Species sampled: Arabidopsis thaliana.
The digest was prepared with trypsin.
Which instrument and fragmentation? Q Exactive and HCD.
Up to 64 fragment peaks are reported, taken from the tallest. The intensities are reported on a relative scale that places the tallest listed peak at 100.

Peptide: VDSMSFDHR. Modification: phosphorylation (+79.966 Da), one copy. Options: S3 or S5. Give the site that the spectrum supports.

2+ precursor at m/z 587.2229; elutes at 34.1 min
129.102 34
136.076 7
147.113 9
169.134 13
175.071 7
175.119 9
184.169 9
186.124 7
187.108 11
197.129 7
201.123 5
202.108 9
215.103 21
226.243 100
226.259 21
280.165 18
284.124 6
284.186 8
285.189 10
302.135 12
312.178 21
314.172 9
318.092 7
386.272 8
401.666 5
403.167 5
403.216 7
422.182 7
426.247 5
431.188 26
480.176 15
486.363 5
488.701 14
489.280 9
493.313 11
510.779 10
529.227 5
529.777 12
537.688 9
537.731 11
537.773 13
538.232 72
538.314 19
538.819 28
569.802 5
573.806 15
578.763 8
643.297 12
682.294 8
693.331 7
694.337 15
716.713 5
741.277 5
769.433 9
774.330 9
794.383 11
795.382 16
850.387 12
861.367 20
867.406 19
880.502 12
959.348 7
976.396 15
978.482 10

Putting the modification on S5 matches b3 at 302.135 and y5 at 741.277; putting it on S3 does not. The position is S5, as in VDSMS(ph)FDHR.

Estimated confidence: 99%
Assigned peaks:
y1	175.119
a2	187.108
b2	215.103
b3-H2O	284.124
b3	302.135
y2	312.178
y7-H3PO4++	431.188
y7++	480.176
y8-H3PO4++	488.701
y8++	537.688
parent-H3PO4++	538.232
y5-H3PO4	643.297
y5	741.277
y6-H3PO4	774.330
y7-H3PO4	861.367
y7	959.348
y8-H3PO4	976.396